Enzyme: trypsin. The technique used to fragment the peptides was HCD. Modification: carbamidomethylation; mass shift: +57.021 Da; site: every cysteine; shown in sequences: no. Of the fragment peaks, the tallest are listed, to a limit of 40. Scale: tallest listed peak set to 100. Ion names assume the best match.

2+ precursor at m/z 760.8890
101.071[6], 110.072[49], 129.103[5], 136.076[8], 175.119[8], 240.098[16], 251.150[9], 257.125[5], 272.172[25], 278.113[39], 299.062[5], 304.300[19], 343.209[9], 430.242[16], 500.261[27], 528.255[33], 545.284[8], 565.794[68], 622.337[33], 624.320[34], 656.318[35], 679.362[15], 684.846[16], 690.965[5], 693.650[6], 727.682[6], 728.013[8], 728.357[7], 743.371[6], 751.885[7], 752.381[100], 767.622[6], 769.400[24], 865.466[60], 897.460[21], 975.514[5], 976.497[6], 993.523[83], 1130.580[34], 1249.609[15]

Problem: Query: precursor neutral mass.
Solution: The value is 1519.763 Da, the product of (m/z − 1.00728) and 2.

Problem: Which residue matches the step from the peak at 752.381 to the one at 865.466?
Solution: gap=113.085; residue=leucine or isoleucine (L/I); residue mass=113.084

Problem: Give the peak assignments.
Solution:
y1 +R: 175.119
y2 +P: 272.172
y3 +A: 343.209
y4 +S: 430.242
y6 +GH: 624.320
y7 +Q: 752.381
y8 +I: 865.466
y9 +Q: 993.523
y10 +H: 1130.580
y10^2: 565.794
y11^2 +L: 622.337
y12^2 +N: 679.362
b2 +YN: 278.113
b4 +LH: 528.255
b5 +Q: 656.318
b6 +I: 769.400
b7 +Q: 897.460
b11: 1249.609
y9-H2O: 975.514
y9-NH3: 976.497
a4: 500.261
precursor-H2O^2: 751.885
LH internal: 251.150
immonium Q: 101.071
immonium H: 110.072
immonium Y: 136.076

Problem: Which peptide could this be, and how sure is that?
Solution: {"YNLHQIQGHSAPR": "99%"}

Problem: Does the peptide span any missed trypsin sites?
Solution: None were missed.

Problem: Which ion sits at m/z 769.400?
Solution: m/z 769.400 corresponds to b6, i.e. the first 6 residues (YNLHQI), charge 1+.

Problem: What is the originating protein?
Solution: RNA/RNP complex-1-interacting phosphatase (DUSP11, O75319), residues 239 to 251.